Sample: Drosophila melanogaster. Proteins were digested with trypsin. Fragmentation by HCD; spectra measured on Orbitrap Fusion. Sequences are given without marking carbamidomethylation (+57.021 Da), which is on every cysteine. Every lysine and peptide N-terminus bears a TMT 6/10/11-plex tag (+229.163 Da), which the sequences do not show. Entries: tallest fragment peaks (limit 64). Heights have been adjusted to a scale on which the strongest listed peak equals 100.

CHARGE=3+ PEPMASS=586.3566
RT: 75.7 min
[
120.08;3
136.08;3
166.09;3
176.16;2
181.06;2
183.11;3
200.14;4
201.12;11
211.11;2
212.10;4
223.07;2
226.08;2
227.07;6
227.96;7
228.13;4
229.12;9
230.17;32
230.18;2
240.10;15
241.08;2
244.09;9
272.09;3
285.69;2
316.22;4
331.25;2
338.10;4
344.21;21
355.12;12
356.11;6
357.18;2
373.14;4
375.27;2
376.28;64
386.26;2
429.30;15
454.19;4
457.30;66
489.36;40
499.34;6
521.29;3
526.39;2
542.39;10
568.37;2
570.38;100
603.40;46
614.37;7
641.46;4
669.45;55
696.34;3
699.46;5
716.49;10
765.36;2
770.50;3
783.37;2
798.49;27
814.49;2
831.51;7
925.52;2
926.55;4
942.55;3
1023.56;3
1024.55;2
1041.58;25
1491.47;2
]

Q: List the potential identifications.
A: NLLVEQDLNLK
Est. probability: 99%

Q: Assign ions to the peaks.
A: 200.14 -> int LN-CO | 201.12 -> int VE-CO | 211.11 -> int VE-H2O | 228.13 -> int LN | 229.12 -> int VE | 230.17 -> tag ion | 244.09 -> int QD | 316.22 -> a_1 | 344.21 -> b_1 | 355.12 -> int EQD-H2O | 357.18 -> int VEQ | 373.14 -> int EQD | 376.28 -> y_1 | 429.30 -> a_2 | 457.30 -> b_2 | 489.36 -> y_2 | 542.39 -> a_3 | 570.38 -> b_3 | 603.40 -> y_3 | 641.46 -> a_4 | 669.45 -> b_4 | 699.46 -> y_4-NH3 | 716.49 -> y_4 | 770.50 -> a_5 | 798.49 -> b_5 | 814.49 -> y_5-NH3 | 831.51 -> y_5 | 926.55 -> b_6 | 942.55 -> y_6-NH3 | 1023.56 -> b_7-H2O | 1024.55 -> b_7-NH3 | 1041.58 -> b_7

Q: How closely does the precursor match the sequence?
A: The expected m/z is 586.3573, making the error -1.2 ppm.